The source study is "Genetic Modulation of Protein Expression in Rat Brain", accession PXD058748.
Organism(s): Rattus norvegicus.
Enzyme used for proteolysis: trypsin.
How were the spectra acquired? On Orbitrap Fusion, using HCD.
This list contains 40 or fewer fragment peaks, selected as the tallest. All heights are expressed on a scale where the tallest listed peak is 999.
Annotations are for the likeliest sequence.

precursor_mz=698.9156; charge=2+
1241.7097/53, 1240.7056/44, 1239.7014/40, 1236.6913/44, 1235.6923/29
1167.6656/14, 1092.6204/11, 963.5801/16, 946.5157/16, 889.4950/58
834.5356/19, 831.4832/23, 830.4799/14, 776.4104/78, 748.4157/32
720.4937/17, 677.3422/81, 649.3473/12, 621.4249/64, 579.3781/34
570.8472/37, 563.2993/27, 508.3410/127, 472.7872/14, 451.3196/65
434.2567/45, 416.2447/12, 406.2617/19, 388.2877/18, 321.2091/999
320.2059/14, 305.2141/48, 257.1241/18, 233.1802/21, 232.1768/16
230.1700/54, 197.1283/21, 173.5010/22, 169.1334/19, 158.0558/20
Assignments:
cleaved tag 305.21
a1 406.26
b1 434.26
y1 451.32
y2 508.34
b2 563.30
y3 621.42
a3 649.35
b3 677.34
y4 720.49
a4 748.42
b4 776.41
y5 834.54
b5 889.50
b6 946.52
y6 963.58
Proposed peptide: [TMTpro]-EENVLGK[TMTpro]
Reliability: 99%
PTMs: a TMTpro tag on the N-terminus and a TMTpro tag on K7
Molecular formula: C49[13C]14H107N11[15N]4O19
Error: -3.7 ppm
Neutral mass: 1395.817 Da